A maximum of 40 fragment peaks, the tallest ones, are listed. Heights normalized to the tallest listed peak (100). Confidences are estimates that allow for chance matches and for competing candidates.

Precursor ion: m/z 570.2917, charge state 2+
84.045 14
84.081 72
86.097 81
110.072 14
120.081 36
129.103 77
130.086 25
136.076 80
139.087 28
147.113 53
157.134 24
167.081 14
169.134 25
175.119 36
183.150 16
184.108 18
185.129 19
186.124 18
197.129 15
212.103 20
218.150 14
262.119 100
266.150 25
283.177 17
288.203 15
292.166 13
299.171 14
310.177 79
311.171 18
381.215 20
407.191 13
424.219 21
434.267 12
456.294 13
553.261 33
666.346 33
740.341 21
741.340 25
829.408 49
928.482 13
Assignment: [+57.0215]-GPVYIGDYAK, probability 70%; another sequence or form, probability 30%
Labelled peaks: 86.097 imm. L/I; 136.076 imm. Y; 129.103 y1-H2O; 84.081 imm. K-NH3; 147.113 y1; 829.408 y7; 553.261 y5; 666.346 y6; 130.086 y1-NH3; 212.103 b2; 381.215 y3; 184.108 a2; 311.171 b3; 283.177 a3; 218.150 y2; 928.482 y8

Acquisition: Species: Streptomyces peucetius subsp. caesius. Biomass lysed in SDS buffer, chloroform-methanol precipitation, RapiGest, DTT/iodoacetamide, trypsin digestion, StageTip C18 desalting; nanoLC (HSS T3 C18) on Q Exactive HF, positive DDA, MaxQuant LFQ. Protease: trypsin. Which instrument and fragmentation? Q Exactive HF and HCD.